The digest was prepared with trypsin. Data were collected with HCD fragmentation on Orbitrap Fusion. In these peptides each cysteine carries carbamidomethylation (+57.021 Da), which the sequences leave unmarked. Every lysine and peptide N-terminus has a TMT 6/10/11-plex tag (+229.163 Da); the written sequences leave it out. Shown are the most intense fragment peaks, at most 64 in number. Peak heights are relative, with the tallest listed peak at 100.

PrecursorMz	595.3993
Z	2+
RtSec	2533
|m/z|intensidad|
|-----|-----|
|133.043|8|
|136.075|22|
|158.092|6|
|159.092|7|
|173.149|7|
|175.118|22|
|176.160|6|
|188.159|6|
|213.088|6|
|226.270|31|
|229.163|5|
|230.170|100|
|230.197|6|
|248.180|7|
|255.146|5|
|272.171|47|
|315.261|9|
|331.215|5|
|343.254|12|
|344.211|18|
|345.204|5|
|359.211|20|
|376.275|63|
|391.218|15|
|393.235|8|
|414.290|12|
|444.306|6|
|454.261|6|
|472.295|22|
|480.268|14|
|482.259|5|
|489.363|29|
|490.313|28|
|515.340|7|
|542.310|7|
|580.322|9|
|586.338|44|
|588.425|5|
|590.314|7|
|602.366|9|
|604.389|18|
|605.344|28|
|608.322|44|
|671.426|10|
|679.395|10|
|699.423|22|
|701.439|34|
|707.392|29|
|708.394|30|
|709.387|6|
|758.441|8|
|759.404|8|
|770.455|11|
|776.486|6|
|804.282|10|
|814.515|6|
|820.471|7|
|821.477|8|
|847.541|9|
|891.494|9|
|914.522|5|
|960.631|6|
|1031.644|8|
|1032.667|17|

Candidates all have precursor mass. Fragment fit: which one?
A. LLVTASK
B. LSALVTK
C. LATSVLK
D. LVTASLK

C, peptide LATSVLK. Matched b and y ions: 4 for A, 4 for B, 10 for C and 6 for D.

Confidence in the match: 0.98
Peaks accounted for:
230.17 → intact tag
315.26 → a1+
343.25 → b1+
376.28 → y1+
414.29 → b2+
489.36 → y2+
515.34 → b3+
588.43 → y3+
602.37 → b4+
701.44 → b5+
814.52 → b6+
847.54 → y6+